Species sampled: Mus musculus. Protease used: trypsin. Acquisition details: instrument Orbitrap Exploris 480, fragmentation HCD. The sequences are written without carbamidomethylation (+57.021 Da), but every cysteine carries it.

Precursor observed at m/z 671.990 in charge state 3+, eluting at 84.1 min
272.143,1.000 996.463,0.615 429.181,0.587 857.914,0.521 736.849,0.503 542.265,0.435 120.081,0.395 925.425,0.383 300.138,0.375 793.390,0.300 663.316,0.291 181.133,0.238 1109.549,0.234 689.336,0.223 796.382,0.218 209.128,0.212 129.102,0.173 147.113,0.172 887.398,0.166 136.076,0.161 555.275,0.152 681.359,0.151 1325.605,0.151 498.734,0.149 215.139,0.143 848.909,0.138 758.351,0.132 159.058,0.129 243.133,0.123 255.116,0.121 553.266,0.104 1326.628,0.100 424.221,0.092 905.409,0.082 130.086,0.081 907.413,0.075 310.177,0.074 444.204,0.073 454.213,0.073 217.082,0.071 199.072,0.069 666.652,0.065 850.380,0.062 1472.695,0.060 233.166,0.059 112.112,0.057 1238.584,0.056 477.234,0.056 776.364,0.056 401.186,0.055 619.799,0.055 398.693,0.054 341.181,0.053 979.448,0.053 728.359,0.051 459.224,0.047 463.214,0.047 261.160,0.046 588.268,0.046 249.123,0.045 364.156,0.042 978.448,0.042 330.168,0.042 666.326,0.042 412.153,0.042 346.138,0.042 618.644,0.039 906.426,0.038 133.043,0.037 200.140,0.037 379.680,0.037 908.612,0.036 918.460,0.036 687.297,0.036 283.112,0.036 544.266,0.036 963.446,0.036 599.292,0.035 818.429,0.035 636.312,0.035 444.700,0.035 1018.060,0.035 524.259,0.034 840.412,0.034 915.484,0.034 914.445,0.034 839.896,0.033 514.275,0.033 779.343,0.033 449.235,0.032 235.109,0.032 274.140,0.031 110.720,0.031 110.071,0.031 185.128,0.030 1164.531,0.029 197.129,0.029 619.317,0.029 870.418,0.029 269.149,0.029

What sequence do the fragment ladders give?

The precursor at m/z 671.990 with charge 3+ has a neutral mass of 2012.948 Da.

y fragments, read from the C-terminus, starting with one water and one proton (19.018):
y1 147.113: +128.095 = K
y2 310.177: +163.064 = Y
y3 424.221: +114.044 = N
y4 553.266: +129.045 = E
y5 681.359: +128.093 = K
y6 796.382: +115.023 = D
y7 925.425: +129.043 = E
y8 996.463: +71.038 = A
y9 1109.549: +113.086 = L/I
y10 1238.584: +129.035 = E
y11 1325.605: +87.021 = S
MH+ exceeds the last y ion by 688.35, corresponding to a gap, not read here

From a start of one proton (1.007), the b ions read from the N-terminal end:
b ion 300.138: +299.131 = a gap, not read here
b ion 429.181: +129.043 = E
b ion 542.265: +113.084 = L/I
b ion 689.336: +147.071 = F
b ion 776.364: +87.028 = S
b ion 905.409: +129.045 = E

Combined: [gap 299.131]ELFSELAEDKENYK. These steps give only the mass of each gap. L = Leu or Ile.

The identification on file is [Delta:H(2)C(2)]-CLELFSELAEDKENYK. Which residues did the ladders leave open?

299.131: [Delta:H(2)C(2)]-C[Carbamidomethyl]L, 299.130 by calculation
Calculated mass 2012.940 Da; observed 2012.948 Da.

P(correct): 90%
Fragment assignments: Imm-F 120.08 | y1-H2O 129.10 | y1-NH3 130.09 | Imm-C(cam) 133.04 | Imm-Y 136.08 | y1 147.11 | a1 159.06 | internal LA 185.13 | internal SE-H2O 199.07 | internal LE-CO 215.14 | internal SE 217.08 | internal LF-CO 233.17 | internal FS 235.11 | internal LE 243.13 | internal LF 261.16 | a2 272.14 | b2 300.14 | y2 310.18 | internal SEL 330.17 | y5 2+ 341.18 | y6 2+ 398.69 | a3 401.19 | y3 424.22 | b3 429.18 | y7-H2O 2+ 454.21 | y7 2+ 463.21 | internal ELFS 477.23 | y8 2+ 498.73 | b4-H2O 524.26 | b4 542.27 | y4 553.27 | y9 2+ 555.28 | y10 2+ 619.80 | y11 2+ 663.32 | y5 681.36 | b5 689.34 | y12 2+ 736.85 | b6-H2O 758.35 | b6 776.36 | y13 2+ 793.39 | y6 796.38 | y14-H2O 2+ 848.91 | y14 2+ 857.91 | b7-H2O 887.40 | b7 905.41 | y7-H2O 907.41 | y15 2+ 914.45 | y7 925.43 | y8-H2O 978.45 | y8-NH3 979.45 | y8 996.46 | y9 1109.55 | y10 1238.58 | y11 1325.61 | y12 1472.70